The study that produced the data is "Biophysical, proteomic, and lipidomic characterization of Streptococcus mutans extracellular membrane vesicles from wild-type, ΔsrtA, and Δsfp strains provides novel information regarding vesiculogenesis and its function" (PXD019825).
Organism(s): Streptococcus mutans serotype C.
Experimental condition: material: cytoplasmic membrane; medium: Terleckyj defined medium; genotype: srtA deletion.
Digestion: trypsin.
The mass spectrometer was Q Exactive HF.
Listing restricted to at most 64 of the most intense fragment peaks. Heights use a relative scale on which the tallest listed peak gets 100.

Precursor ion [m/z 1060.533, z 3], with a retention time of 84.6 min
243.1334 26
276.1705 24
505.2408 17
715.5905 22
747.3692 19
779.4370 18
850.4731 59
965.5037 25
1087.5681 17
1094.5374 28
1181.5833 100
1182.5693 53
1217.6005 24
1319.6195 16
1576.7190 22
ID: EIFKNDPYKLELIEEHSEDAGGLTIYR
ID confidence: 90%
PTMs: none
Explained intensity: 72%
Bond coverage: 8 of 26
From protein: Threonine--tRNA ligase (thrS, Q8DT12)
Position in protein: 147-173
Species: Streptococcus mutans
Precursor neutral mass: 3178.577 Da
Stretches of unproven order: E1-I2, F3-D6, P7-I13, E14-H16, G21-R27
Explained peaks:
243.1334: b2
276.1705: int. FK
505.2408: int. FKND
747.3692: b6
779.4370: y7
850.4731: y8
965.5037: y9
1094.5374: y10
1181.5833: y11
1576.7190: y14